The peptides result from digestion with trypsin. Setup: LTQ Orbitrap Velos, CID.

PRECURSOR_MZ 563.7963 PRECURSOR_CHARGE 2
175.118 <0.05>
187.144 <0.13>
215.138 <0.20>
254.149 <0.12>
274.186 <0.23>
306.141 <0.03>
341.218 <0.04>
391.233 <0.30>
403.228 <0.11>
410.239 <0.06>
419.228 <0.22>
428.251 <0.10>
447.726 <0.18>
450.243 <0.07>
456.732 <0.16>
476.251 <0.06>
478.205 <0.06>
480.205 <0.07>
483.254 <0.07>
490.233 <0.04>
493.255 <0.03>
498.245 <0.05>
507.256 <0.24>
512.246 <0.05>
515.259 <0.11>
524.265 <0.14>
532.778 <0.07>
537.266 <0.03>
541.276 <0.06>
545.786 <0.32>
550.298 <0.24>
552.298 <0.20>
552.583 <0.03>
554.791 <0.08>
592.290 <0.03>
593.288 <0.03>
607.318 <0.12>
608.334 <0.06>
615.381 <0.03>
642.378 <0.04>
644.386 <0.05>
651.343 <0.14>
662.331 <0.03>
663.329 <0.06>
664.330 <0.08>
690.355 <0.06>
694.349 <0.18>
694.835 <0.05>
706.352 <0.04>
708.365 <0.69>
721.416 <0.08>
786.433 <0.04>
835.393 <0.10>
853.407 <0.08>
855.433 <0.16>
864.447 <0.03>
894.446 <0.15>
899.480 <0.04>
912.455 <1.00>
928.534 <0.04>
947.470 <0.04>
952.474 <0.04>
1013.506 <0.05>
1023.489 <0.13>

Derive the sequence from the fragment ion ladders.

The precursor m/z of 563.7963 at charge 2+ translates to a neutral mass of 1125.578 Da.

The y series goes from the C-terminus, and its starting value is water plus a proton (19.018):
y1 175.118: +156.100 = R
y2 274.186: +99.068 = V
y3 403.228: +129.042 = E
y4 550.298: +147.070 = F
y5 651.343: +101.045 = T
y6 708.365: +57.022 = G
y7 855.433: +147.068 = F
y8 912.455: +57.022 = G
y9 1013.506: +101.051 = T
Step from the last y ion to MH+: 113.08 = L/I

b-ion ladder, read starting at the N-terminus, from a single proton (1.007):
b2 215.138: +214.131 = maybe L/I + T; order not shown
b4 419.228: +204.090 = maybe F + G; order not shown
b5 476.251: +57.023 = G
b ion 853.407: +377.156 = a gap that this step does not resolve
b ion 952.474: +99.067 = V
Difference between MH+ less water and the last b ion: 156.10 = R

This spectrum was matched to LTGFGTFEVR, which has a computed mass of 1125.582 Da. These steps cannot tell L from I.

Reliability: 0.99
Fragment matches: 175.118 y1 | 274.186 y2 | 403.228 y3 | 550.298 y4 | 651.343 y5 | 708.365 y6 | 855.433 y7 | 912.455 y8 | 456.732 y8 2+ | 1013.506 y9 | 507.256 y9 2+ | 215.138 b2 | 419.228 b4 | 476.251 b5 | 853.407 b8 | 952.474 b9 | 690.355 y6-H2O | 894.446 y8-H2O | 447.726 y8-H2O 2+ | 498.245 y9-H2O 2+ | 254.149 b3-H2O | 706.352 b7-H2O | 835.393 b8-H2O | 187.144 a2 | 391.233 a4 | 554.791 precursor-H2O 2+